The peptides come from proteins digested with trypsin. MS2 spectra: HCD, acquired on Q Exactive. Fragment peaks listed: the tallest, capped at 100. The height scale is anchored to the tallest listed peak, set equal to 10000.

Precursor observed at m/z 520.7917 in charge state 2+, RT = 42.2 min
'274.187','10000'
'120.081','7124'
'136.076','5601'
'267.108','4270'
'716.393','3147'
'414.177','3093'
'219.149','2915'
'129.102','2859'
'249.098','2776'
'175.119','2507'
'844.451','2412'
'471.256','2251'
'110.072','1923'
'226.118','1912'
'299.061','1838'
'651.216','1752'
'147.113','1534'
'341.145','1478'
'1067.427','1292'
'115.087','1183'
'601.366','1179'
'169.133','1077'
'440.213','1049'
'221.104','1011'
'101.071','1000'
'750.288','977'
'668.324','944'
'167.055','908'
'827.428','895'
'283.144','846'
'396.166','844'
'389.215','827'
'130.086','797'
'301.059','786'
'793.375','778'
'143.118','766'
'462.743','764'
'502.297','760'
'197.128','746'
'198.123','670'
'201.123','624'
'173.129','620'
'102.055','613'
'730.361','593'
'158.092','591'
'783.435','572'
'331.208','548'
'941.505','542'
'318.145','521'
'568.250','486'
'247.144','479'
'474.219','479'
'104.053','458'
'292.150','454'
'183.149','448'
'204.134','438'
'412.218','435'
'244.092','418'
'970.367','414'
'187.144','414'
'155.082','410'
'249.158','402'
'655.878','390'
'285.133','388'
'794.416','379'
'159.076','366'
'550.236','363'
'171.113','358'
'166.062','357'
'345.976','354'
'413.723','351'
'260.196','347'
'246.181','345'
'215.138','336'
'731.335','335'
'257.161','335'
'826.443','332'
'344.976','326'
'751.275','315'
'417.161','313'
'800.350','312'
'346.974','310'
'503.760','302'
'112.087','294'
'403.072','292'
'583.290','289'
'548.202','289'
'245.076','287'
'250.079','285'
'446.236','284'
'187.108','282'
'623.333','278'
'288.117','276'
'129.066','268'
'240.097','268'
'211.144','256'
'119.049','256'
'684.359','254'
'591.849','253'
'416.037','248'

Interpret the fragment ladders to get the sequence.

Precursor m/z 520.7917 at 2+ works out to 1039.569 Da neutral mass.

y fragments, read from the C-terminus, starting with one water and one proton (19.018):
y1 175.119: +156.101 = R
y2 274.187: +99.068 = V
y3 389.215: +115.028 = D
y4 502.297: +113.082 = L/I
y5 601.366: +99.069 = V
y6 716.393: +115.027 = D
y7 844.451: +128.058 = Q
y8 941.505: +97.054 = P
From the final y ion to the full peptide (MH+): 99.07 = V

Beginning at a proton (1.007), read the b ions from the N-terminus:
b2 197.128: +196.121 = a mass that would fit P + V
b4 440.213: +243.085 = a mass that would fit D + Q, or E + N, or G + W

Peptide: VPQDVIDVR | calculated mass: 1039.566 Da. Note that the steps do not separate L from I.

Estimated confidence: confident
Matched peaks: imm Q (101.071); imm R-NH3 (112.087); y1-NH3 (158.092); a2 (169.133); y1 (175.119); b2 (197.128); y2-NH3 (257.161); y2 (274.187); internal PQD (341.145); y3 (389.215); a4 (412.218); y7-H2O(2+) (413.723); b4 (440.213); y8-NH3(2+) (462.743); y8(2+) (471.256); y4 (502.297); y5 (601.366); internal PQDVID (668.324); y6 (716.393); y7-H2O (826.443); y7-NH3 (827.428); y7 (844.451); y8 (941.505)